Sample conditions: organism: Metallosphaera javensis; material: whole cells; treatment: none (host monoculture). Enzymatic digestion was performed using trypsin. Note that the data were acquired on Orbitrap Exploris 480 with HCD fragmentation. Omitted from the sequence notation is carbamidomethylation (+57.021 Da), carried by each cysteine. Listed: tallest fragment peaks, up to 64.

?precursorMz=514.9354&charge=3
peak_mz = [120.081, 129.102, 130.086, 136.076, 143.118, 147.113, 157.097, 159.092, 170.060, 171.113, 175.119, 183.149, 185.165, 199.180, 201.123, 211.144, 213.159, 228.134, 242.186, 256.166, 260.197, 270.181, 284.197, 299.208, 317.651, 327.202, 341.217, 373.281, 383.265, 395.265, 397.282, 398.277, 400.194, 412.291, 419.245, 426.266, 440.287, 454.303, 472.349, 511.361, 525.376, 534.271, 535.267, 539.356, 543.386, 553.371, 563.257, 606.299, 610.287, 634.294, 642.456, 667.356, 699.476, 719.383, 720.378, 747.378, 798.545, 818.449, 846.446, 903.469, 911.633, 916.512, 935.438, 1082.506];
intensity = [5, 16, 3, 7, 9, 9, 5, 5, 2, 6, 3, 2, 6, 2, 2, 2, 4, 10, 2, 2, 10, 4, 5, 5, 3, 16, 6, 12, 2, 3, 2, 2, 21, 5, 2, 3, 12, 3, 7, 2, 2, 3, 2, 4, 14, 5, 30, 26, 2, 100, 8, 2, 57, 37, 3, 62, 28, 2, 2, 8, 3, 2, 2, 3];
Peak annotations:
| m/z | ion |
|---|---|
| 175.119 | y1 |
| 419.245 | y3 |
| 534.271 | y4 |
| 935.438 | y7 |
| 1082.506 | y8 |
| 610.287 | y9^2+ |
| 211.144 | b2 |
| 183.149 | a2 |
| 120.081 | imm F |
| 159.092 | imm W |
Match: IPIHFNTWDMIR - 75% / something unlisted - 25%